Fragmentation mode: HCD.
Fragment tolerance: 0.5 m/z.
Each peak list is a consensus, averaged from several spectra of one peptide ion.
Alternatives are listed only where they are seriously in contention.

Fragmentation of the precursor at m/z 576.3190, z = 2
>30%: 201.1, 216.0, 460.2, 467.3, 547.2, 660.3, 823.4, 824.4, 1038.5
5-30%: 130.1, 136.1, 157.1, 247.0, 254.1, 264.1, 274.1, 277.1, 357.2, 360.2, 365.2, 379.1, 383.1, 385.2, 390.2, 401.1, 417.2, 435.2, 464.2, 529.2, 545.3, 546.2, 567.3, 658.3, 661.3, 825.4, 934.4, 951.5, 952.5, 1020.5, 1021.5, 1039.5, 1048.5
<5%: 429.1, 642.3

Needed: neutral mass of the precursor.
A neutral mass of 1150.623 Da follows from (m/z − 1.00728) × 2.

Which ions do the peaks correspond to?
m/z 460.2: y4
m/z 547.2: y5
m/z 274.1: y5 2+
m/z 660.3: y6
m/z 823.4: y7
m/z 951.5: y8
m/z 1038.5: y9
m/z 201.1: b2
m/z 130.1: y1-NH3
m/z 529.2: y5-H2O
m/z 642.3: y6-H2O
m/z 934.4: y8-NH3
m/z 467.3: y8-H2O 2+
m/z 1020.5: y9-H2O
m/z 1021.5: y9-NH3
m/z 464.2: a4
m/z 567.3: parent-H2O 2+
m/z 136.1: imm. Y
m/z 661.3: y6 iso1
m/z 824.4: y7 iso1
m/z 952.5: y8 iso1
m/z 1039.5: y9 iso1

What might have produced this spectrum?
1) LSQYISALEK (prob. 99%)

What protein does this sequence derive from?
Eukaryotic translation initiation factor 3 subunit A (TIF3A1, Q9XHR2), residues 437 to 446.

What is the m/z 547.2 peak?
The peak at m/z 547.2 is y5: the last 5 residues (SALEK), charge 1+.